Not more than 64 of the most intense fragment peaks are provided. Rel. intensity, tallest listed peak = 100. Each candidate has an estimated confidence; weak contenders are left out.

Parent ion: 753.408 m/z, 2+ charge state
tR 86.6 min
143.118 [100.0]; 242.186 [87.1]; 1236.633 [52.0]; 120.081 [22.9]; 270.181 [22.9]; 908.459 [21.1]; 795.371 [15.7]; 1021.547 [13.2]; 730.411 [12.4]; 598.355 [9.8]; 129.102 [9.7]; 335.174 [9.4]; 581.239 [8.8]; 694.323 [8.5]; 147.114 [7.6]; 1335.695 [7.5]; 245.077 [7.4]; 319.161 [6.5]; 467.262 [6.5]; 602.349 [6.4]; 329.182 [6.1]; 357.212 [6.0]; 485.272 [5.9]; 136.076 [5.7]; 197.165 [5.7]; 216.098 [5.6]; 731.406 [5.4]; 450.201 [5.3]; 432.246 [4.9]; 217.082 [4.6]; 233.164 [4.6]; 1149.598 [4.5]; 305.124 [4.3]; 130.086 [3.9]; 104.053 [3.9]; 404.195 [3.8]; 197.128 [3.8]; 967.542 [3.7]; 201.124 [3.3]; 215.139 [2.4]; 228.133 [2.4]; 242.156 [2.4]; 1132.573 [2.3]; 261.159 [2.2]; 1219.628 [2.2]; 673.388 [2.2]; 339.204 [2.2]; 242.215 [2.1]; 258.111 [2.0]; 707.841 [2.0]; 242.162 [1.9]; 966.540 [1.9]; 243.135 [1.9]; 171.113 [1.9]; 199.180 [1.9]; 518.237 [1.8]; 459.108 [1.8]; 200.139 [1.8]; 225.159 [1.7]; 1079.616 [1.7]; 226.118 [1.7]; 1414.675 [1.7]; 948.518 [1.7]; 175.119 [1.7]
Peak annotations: 143.12 = a1, 242.19 = a2, 1236.63 = y11, 270.18 = b2, 908.46 = y8, 795.37 = y7, 1021.55 = y9, 598.36 = b5, 129.10 = y1-H2O, 335.17 = y3, 581.24 = y5, 694.32 = y6, 147.11 = y1, 1335.70 = y12, 467.26 = b4-H2O, 329.18 = internal-SQL, 357.21 = b3, 485.27 = b4, 216.10 = internal-SQ, 450.20 = y4, 1149.60 = y10, 130.09 = y1-NH3, 104.05 = imm. M, 197.13 = internal-LT-H2O, 215.14 = internal-LT, 1132.57 = y10-NH3, 339.20 = b3-H2O, 171.11 = b1
What it could be:
- (+57.02)-IVSQLLTLMDGMK - 85%
Mods: carbamidomethylation on the N-terminus | Chemical formula: C65H116N16O20S2 | Monoisotopic mass: 1504.7993 Da | Intensity explained: 75% | Backbone bonds with an ion: 11 of 12 | Precursor neutral mass: 1504.801 Da

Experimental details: This one is from Psylliodes chrysocephalus. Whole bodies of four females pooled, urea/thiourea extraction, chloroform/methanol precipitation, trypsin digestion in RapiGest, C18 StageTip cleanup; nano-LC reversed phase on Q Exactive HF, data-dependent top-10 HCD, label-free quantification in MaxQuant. Recorded for this sample: material: whole body, adult females (pool of 4). Digestion enzyme: trypsin. Ions fragmented via HCD.